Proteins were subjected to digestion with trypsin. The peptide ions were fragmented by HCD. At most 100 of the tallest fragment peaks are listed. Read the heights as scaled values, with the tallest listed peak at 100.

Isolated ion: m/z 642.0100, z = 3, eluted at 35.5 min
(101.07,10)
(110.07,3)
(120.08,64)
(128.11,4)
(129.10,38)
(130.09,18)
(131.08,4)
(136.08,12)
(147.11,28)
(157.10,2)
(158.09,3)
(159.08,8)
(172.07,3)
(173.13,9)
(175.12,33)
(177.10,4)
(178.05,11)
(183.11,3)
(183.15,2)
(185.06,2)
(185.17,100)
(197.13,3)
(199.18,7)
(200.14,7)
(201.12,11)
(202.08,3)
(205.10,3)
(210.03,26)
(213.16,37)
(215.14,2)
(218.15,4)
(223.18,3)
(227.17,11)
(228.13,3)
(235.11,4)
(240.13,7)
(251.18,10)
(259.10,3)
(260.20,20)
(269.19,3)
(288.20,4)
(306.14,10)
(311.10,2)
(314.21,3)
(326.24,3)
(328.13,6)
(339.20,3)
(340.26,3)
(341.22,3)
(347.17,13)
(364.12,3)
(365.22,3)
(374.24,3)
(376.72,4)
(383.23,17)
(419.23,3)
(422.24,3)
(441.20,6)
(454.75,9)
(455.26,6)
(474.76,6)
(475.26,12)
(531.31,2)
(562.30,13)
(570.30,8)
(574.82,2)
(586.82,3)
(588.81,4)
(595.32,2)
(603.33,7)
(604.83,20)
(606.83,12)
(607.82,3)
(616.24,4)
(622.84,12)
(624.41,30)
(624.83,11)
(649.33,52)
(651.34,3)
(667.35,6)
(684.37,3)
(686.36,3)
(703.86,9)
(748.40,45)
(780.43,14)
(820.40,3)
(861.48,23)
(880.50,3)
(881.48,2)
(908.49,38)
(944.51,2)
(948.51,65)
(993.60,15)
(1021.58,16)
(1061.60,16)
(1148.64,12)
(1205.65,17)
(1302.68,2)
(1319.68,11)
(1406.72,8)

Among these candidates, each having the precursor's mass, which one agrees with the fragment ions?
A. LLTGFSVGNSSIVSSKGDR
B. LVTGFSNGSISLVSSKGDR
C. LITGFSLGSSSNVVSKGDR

B; LVTGFSNGSISLVSSKGDR.

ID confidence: 0.99
Explained peaks: 175.12 (y1), 347.17 (y3), 475.26 (y4), 562.30 (y5), 649.33 (y6), 748.40 (y7), 861.48 (y8), 948.51 (y9), 474.76 (y9²⁺), 1061.60 (y10), 531.31 (y10²⁺), 1148.64 (y11), 574.82 (y11²⁺), 1205.65 (y12), 603.33 (y12²⁺), 1319.68 (y13), 1406.72 (y14), 703.86 (y14²⁺), 213.16 (b2), 314.21 (b3), 158.09 (y1-NH3), 422.24 (y8-H2O²⁺), 1302.68 (y13-NH3), 651.34 (y13-H2O²⁺), 780.43 (b16-H2O²⁺), 185.17 (a2), 131.08 (int. TG-CO), 159.08 (int. TG), 172.07 (int. NG), 173.13 (int. VT-CO), 177.10 (int. GF-CO), 183.11 (int. VT-H2O), 201.12 (int. VT), 202.08 (int. SN), 205.10 (int. GF), 235.11 (int. FS), 259.10 (int. SNG), 306.14 (int. TGF), 120.08 (imm F)